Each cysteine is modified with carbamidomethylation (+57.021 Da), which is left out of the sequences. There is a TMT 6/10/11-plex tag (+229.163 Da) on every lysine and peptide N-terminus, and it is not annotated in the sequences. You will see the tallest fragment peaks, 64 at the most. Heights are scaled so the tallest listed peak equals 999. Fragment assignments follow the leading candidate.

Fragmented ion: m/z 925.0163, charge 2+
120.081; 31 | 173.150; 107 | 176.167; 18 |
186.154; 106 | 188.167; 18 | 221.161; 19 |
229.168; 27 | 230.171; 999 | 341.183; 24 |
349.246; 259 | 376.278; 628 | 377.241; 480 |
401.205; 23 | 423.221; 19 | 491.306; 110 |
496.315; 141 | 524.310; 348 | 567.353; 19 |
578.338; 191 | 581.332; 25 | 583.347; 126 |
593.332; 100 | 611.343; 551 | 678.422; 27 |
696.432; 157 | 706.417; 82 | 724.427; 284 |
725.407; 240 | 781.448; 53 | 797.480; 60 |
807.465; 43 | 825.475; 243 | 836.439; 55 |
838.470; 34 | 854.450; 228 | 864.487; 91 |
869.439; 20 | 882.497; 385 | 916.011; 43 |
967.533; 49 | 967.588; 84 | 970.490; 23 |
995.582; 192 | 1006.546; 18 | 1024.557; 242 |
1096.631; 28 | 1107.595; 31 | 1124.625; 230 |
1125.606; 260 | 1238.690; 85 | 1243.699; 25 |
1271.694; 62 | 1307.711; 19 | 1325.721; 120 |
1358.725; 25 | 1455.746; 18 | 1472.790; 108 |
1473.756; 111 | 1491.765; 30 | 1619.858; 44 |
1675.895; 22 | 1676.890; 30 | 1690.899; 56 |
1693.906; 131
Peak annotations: y1 +K (376.278) | y2 +D (491.306) | y3 +S (578.338) | y4 +F (725.407) | y5 +E (854.450) | y6 +I (967.533) | y7 +G (1024.557) | y8 +T (1125.606) | y9 +L (1238.690) | y10 +S (1325.721) | y11 +F (1472.790) | b1 +F (377.241) | b2 +F (524.310) | b3 +S (611.343) | b4 +L (724.427) | b5 +T (825.475) | b6 +G (882.497) | b7 +I (995.582) | b8 +E (1124.625) | b9 +F (1271.694) | b10 +S (1358.725) | b11 +D (1473.756) | y5-H2O (836.439) | y7-H2O (1006.546) | y8-H2O (1107.595) | y10-H2O (1307.711) | b3-H2O (593.332) | b4-H2O (706.417) | b5-H2O (807.465) | b6-H2O (864.487) | b11-H2O (1455.746) | a1 (349.246) | a2 (496.315) | a3 (583.347) | a4 (696.432) | a5 (797.480) | a7 (967.588) | a8 (1096.631) | a9 (1243.699) | parent-H2O^2+ (916.011) | internal TGIE (401.205) | imm(F) (120.081) | tag ion (230.171)
Hits: {"FFSLTGIEFSDK": "99%"}
Modifications: only the fixed ones | Precursor error: +5.7 ppm | Cleavages seen: 11 of 11 | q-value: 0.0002 | Protein's organism: Desulfitobacterium hafniense | Order not fixed by the main ion series: none

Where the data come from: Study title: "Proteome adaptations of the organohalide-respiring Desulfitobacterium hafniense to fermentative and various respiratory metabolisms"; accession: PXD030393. In terms of species, the sample is from Desulfitobacterium hafniense DCB-2. The sample: strain: DCB-2; material: cells; extract: OFF-Gel peptide fraction; fraction: 02. Proteolytic enzyme: trypsin. Mass spectrometer Orbitrap Fusion Lumos, fragmentation HCD.